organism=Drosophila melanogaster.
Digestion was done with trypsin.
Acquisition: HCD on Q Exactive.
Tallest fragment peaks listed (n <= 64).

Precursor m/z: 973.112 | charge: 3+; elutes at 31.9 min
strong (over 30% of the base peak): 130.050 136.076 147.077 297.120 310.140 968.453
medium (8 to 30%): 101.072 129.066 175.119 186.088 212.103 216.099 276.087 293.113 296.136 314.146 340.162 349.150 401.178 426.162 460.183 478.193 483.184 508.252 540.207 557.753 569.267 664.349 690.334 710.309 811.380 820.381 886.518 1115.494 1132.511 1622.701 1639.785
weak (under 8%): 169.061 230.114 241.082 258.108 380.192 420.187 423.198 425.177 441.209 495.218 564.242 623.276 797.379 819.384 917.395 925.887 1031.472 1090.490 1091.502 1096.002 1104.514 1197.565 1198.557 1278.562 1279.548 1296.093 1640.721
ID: QGQEGGYQQRPPGQQPNQTQSQGQYQ 90%
Mods: none; Monoisotopic mass: 2916.3135 Da; Bonds covered: 9 of 25; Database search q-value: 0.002; Protein: Protein argonaute-2 (AGO2, Q9VUQ5); Position in protein: 357-382; Organism: Drosophila melanogaster; Precursor neutral mass: 2916.314 Da; Termini: one end was not made by the enzyme; Order taken from the database: Q1-G2, E4-R10, P11-Q15, P16-Q20, G23-Q24
Peak assignments:
a(1): 101.072
y(1)-H2O: 129.066
y(1)-NH3: 130.050
imm(Y): 136.076
y(1): 147.077
b(2)-NH3: 169.061
b(2): 186.088
int(PN): 212.103
int(QS): 216.099
int(QT): 230.114
int(QE): 258.108
y(2)-NH3: 293.113
b(3)-H2O: 296.136
b(3)-NH3: 297.120
y(2): 310.140
b(3): 314.146
int(QPN): 340.162
int(GYQ): 349.150
int(PPGQ): 380.192
int(QSQG): 401.178
y(3)-H2O: 420.187
b(4)-H2O: 425.177
b(4)-NH3: 426.162
int(PNQT): 441.209
y(4)-NH3: 478.193
b(5)-NH3: 483.184
y(4): 495.218
int(PPGQQ): 508.252
b(6)-NH3: 540.207
b(10)-H2O++: 557.753
int(PNQTQ): 569.267
y(5): 623.276
y(6): 710.309
b(15)-H2O++: 811.380
b(15)++: 820.381
b(19)-H2O++: 1031.472
b(20)-NH3++: 1096.002
b(20)++: 1104.514
b(10)-NH3: 1115.494
b(10): 1132.511
y(11): 1278.562
b(24)-NH3++: 1296.093